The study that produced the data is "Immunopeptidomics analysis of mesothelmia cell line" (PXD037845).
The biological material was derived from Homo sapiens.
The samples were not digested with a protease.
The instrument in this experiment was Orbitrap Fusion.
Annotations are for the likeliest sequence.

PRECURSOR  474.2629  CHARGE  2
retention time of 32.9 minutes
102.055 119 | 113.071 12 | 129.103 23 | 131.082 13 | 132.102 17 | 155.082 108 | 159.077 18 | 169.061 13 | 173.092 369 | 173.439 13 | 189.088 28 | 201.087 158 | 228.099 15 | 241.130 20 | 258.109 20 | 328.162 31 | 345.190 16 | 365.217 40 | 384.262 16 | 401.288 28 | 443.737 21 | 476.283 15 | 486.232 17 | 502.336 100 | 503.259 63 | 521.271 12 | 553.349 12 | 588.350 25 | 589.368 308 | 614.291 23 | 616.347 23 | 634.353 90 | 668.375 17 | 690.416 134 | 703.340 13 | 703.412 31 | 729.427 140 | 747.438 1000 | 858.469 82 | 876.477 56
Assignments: [(132.10, "y1"), (401.29, "y3"), (502.34, "y4"), (589.37, "y5"), (690.42, "y6"), (747.44, "y7"), (876.48, "y8"), (201.09, "b2"), (258.11, "b3"), (703.34, "b7"), (384.26, "y3-NH3"), (729.43, "y7-H2O"), (365.22, "y7-H2O²⁺"), (858.47, "y8-H2O"), (173.09, "a2"), (131.08, "int. GT-CO"), (159.08, "int. GT"), (189.09, "int. TS"), (345.19, "int. STR"), (102.06, "immonium E")]
Best match: AEGTSTRLI (99%)
Mods: none
Theoretical neutral mass: 946.5084 Da
Mass error: +3.0 ppm
Bonds covered: 8 of 8
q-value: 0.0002
Source protein: WD repeat-containing protein 90 (WDR90, Q96KV7)
Residues: 1423-1431
Taxon: Homo sapiens